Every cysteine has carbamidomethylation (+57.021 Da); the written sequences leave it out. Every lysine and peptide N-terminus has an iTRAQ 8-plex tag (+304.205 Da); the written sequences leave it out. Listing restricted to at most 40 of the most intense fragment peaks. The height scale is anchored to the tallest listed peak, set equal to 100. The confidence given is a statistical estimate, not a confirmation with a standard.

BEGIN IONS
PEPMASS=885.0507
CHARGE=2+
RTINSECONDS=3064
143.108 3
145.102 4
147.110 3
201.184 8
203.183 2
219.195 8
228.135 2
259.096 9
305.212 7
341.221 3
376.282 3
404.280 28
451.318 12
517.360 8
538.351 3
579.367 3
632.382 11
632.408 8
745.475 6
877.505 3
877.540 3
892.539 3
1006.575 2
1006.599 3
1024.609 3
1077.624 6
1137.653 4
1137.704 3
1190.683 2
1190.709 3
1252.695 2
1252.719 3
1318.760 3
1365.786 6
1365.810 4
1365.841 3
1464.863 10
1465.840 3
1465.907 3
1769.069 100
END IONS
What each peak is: y1 = 451.318; y2 = 579.367; y5 = 877.540; y6 = 1024.609; y7 = 1137.704; y8 = 1252.719; y9 = 1365.810; b1 = 404.280; b2 = 517.360; b3 = 632.382; b4 = 745.475; b5 = 892.539; b6 = 1006.599; b7 = 1077.624; b8 = 1190.709; b9 = 1318.760; a1 = 376.282; precursor = 1769.069; intact tag = 305.212
Putative IDs:
1) VIDLFNALQK [0.99]
Mods: only the fixed ones; Formula: C68[13C]14H137N19[15N]2O21; Bonds covered: 9 of 9; Observed mass: 1768.087 Da

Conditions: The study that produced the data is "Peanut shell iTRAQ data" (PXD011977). organism=Arachis hypogaea. Experimental condition: run type: fraction series; material: shell; extract: high-pH reversed-phase peptide fraction; itraq channels: mixed treatment conditions. For digestion, trypsin was used. Instrument of acquisition: TripleTOF 5600.